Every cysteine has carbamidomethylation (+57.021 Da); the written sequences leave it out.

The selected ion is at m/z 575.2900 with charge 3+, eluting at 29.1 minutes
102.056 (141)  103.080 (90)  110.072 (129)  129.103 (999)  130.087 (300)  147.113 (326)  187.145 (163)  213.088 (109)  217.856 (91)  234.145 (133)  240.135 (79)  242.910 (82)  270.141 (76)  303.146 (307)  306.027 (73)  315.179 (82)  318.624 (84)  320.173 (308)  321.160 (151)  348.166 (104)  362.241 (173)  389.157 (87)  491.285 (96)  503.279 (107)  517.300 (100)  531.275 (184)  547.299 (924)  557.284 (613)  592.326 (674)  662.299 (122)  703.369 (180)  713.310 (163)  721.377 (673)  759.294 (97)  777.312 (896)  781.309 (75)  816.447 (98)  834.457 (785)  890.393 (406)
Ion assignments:
y1-H2O: 129.103
b7: 777.312
y7: 834.457
y5: 592.326
y6: 721.377
b8: 890.393
y1: 147.113
y1-NH3: 130.087
y6-H2O: 703.369
y3: 362.241
b7-CH4SO: 713.310
immonium E: 102.056
y2: 234.145
y7-H2O: 816.447
b7-H2O: 759.294
y4: 491.285
b7++: 389.157
Interpretation: M(+15.99)KGEAEDILETEKSK
Conf.: fairly high
Modifications: oxidation on M1
Theoretical neutral mass: 1722.8346 Da
Cleavages seen: 8 of 14
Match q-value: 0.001
Protein: Plasminogen receptor (KT) (PLGRKT, Q9HBL7)
Position in protein: 106-120
Order not fixed by the main ion series: M1-D7

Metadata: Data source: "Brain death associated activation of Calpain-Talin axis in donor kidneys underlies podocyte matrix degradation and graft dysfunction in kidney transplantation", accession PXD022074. This sample is of Homo sapiens origin. Conditions of this sample: run type: fraction series; material: kidney cortex biopsy, pooled; fraction: gel slice 22. Protease: trypsin. Spectra from Q Exactive HF.